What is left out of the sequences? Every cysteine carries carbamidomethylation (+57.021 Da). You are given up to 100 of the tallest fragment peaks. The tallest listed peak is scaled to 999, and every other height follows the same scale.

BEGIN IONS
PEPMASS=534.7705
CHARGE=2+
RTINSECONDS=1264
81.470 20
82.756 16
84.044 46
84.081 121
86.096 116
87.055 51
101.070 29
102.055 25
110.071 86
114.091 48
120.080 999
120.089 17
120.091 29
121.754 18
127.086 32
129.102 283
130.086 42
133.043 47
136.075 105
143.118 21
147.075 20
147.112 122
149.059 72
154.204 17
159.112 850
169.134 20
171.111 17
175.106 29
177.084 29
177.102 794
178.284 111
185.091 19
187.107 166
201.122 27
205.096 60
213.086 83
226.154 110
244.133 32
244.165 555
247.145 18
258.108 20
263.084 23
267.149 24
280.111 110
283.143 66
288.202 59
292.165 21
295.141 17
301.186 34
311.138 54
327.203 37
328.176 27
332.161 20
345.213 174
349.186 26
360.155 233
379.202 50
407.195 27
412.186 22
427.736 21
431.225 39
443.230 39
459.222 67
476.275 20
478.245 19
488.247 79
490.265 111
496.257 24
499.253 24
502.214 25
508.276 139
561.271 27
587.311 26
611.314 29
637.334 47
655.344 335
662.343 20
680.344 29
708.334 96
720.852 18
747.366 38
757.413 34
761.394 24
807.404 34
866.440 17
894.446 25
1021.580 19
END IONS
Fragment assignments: no ion series assigned
Peptide call: no confident match
Neutral mass: 1067.526 Da

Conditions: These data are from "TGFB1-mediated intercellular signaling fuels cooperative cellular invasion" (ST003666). Species sampled: Homo sapiens. Conditioned media from leader and follower cultures; label-free LC-MS/MS proteomics on Orbitrap Fusion Lumos, searched against human UniProtKB/Swiss-Prot. Sample details: material: conditioned medium; strain: follower subpopulation. Enzyme used for proteolysis: trypsin. Mass spectrometer Thermo Orbitrap Fusion Lumos Tribrid, fragmentation HCD.